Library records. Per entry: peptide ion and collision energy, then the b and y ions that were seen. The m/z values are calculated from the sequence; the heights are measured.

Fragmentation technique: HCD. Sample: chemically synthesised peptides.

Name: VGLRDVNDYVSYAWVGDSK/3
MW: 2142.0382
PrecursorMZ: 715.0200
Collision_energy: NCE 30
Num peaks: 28
147.113 5 y1
157.097 1 b2
234.145 23 y2
349.172 8 y3
377.714 1 b7++
406.193 41 y4
435.227 49 b8++
463.224 1 y8++
505.262 40 y5
516.759 15 b9++
541.309 4 b5
566.293 6 b10++
609.809 6 b11++
640.378 6 b6
691.341 57 y6
754.421 7 b7
762.378 59 y7
819.899 2 b14++
869.433 100 b15++
869.448 100 b8
925.441 32 y8
1012.473 99 y9
1032.511 82 b9
1111.542 21 y10
1131.579 18 b10
1218.611 10 b11
1274.605 1 y11
1452.712 3 b13

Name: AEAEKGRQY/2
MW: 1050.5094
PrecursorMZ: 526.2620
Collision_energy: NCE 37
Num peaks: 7
182.081 56 y1
201.087 66 b2
326.182 12 y5++
426.222 17 y7++
523.262 100 y4
651.357 52 y5
780.400 29 y6

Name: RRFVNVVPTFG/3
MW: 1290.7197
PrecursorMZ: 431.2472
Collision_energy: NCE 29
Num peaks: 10
223.108 25 y2
337.198 4 b5++
386.732 29 b6++
436.267 81 b7++
484.793 17 b8++
535.317 100 b9++
608.851 3 b10++
673.389 2 b5
772.458 3 b6
871.526 7 b7

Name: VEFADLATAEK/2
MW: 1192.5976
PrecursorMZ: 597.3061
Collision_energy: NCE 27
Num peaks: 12
147.113 47 y1
229.118 88 b2
376.187 17 b3
483.251 25 y9++
519.277 21 y5
562.251 11 b5
632.361 13 y6
747.388 39 y7
818.425 48 y8
965.494 100 y9
1047.499 11 b10
1094.536 22 y10

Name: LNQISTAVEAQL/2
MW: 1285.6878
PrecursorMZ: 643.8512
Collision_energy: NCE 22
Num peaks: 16
132.102 11 y1
228.134 15 b2
260.160 71 y2
331.198 44 y3
356.193 71 b3
460.240 78 y4
469.277 82 b4
556.309 20 b5
630.346 28 y6
728.394 59 b7
731.393 11 y7
818.425 47 y8
827.462 100 b8
956.505 68 b9
1027.542 41 b10
1155.600 24 b11